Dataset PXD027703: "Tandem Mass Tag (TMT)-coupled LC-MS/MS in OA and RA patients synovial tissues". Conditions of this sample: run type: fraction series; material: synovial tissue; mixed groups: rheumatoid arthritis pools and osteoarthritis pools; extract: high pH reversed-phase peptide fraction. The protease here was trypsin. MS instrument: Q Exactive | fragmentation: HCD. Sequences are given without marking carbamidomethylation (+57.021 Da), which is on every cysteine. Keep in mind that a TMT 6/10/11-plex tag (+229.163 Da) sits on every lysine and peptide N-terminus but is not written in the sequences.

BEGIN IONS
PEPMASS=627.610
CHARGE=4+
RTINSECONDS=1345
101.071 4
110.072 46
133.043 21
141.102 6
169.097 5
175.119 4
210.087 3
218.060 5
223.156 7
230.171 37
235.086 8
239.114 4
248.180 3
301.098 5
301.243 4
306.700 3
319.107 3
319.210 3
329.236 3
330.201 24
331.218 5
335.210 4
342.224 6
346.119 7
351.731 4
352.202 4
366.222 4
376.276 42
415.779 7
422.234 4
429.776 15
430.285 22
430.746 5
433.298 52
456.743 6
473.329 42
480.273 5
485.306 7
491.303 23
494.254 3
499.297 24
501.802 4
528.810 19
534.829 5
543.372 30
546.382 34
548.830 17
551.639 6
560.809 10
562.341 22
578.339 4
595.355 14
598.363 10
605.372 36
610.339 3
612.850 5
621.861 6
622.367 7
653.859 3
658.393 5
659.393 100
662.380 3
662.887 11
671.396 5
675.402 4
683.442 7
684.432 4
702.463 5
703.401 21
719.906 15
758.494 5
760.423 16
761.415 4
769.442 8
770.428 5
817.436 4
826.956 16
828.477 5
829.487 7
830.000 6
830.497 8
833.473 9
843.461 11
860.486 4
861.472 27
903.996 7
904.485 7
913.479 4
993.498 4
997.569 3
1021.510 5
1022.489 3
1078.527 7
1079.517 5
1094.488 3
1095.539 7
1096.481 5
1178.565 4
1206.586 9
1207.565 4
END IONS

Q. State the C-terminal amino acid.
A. The residue is lysine (K).

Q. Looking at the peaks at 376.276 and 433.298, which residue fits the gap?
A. The spacing comes out at 57.022. That corresponds to glycine (G), residue mass 57.021.

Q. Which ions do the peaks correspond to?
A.
- y2, 433.298
- imm H, 110.072
- y1, 376.276
- tag ion, 230.171
- y3, 546.382
- b5++, 499.297
- b6++, 548.830
- b11++, 826.956
- b9++, 719.906
- b8++, 662.887
- b7++, 598.363
- b10++, 769.442
- b13-H2O++, 903.996
- y4, 683.442
- b13-NH3++, 904.485
- y4++, 342.224
- b11+++, 551.639
- b9+++, 480.273
- b2, 702.463
- b2++, 351.731
- b6+++, 366.222

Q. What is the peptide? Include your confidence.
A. KDGTHVVENVDATHIGK
Confidence: secure, 99%
Other possibilities: nothing close